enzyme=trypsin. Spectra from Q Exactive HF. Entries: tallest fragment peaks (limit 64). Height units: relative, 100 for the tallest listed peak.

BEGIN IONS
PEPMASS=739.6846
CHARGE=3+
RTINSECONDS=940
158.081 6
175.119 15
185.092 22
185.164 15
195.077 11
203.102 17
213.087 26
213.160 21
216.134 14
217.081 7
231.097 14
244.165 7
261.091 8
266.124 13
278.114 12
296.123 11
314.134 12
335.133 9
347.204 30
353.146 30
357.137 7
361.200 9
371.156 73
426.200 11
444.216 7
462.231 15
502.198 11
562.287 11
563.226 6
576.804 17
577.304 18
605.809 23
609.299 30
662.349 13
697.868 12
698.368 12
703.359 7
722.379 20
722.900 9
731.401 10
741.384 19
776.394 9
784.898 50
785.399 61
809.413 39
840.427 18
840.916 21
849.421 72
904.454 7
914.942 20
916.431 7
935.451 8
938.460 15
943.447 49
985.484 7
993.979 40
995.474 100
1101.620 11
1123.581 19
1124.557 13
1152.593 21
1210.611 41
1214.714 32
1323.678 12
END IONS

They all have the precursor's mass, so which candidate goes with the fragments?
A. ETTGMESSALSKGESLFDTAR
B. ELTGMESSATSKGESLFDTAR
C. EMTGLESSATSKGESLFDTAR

A

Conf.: 99%
Fragment ions: 175.119 y(1) | 347.204 y(3) | 462.231 y(4) | 609.299 y(5) | 722.379 y(6) | 809.413 y(7) | 938.460 y(8) | 995.474 y(9) | 1123.581 y(10) | 562.287 y(10) 2+ | 1210.611 y(11) | 605.809 y(11) 2+ | 1323.678 y(12) | 662.349 y(12) 2+ | 697.868 y(13) 2+ | 741.384 y(14) 2+ | 784.898 y(15) 2+ | 849.421 y(16) 2+ | 914.942 y(17) 2+ | 943.447 y(18) 2+ | 993.979 y(19) 2+ | 231.097 b(2) | 444.216 y(4)-H2O | 776.394 y(15)-NH3 2+ | 840.427 y(16)-H2O 2+ | 840.916 y(16)-NH3 2+ | 213.087 b(2)-H2O | 314.134 b(3)-H2O | 371.156 b(4)-H2O | 502.198 b(5)-H2O | 203.102 a(2) | 216.134 int(SK) | 217.081 int(ES) | 261.091 int(ME) | 698.368 y(13) 2+ 13C | 785.399 y(15) 2+ 13C